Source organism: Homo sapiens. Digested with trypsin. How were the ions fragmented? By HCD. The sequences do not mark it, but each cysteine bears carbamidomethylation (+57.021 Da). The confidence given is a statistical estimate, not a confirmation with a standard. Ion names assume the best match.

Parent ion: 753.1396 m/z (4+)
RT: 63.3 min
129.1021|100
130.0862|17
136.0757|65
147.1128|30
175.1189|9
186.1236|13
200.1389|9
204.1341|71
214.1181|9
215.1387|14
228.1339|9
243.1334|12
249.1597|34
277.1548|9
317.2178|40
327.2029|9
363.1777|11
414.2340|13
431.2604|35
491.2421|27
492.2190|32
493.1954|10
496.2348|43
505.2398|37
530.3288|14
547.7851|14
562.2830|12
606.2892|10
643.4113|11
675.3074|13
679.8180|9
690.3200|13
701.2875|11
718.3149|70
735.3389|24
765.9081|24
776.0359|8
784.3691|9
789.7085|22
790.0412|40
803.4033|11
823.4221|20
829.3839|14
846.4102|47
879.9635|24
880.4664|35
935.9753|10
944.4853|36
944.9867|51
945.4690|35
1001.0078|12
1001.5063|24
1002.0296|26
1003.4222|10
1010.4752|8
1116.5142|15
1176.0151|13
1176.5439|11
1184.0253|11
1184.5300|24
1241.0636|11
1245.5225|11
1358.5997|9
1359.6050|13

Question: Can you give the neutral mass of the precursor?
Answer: 3008.529 Da. Working: subtract the proton mass 1.00728 from the m/z, then multiply by 4.

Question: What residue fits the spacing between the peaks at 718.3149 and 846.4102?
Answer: The separation is 128.0953, consistent with lysine (K) at residue mass 128.0950.

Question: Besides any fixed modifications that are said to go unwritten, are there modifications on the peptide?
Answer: Yes. Modification list: carbamylation on the N-terminus.

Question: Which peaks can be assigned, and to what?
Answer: 129.1021 is y1-H2O, 130.0862 is y1-NH3, 136.0757 is imm(Y), 147.1128 is y1, 186.1236 is y2-H2O, 200.1389 is int NL-CO, 204.1341 is y2, 214.1181 is int VN, 215.1387 is int LT, 228.1339 is int NL, 243.1334 is int IE, 249.1597 is int YI-CO, 277.1548 is int YI, 317.2178 is y3, 327.2029 is int LVN, 363.1777 is b2, 414.2340 is y4-NH3, 431.2604 is y4, 492.2190 is b3, 496.2348 is b7-H2O++, 505.2398 is b7++, 530.3288 is y5, 643.4113 is y6, 690.3200 is a5, 701.2875 is b5-NH3, 718.3149 is b5, 765.9081 is y14++, 789.7085 is b19+++, 790.0412 is b19+++ iso1, 823.4221 is y15++, 829.3839 is b6-NH3, 846.4102 is b6, 879.9635 is y16++, 880.4664 is y16++ iso1, 935.9753 is y17-NH3++, 944.4853 is y17++, 944.9867 is y17++ iso1

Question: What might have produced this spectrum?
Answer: (+43.01)-YREPEKYIELDGDRLTTEDLVNLGK - confident, 99%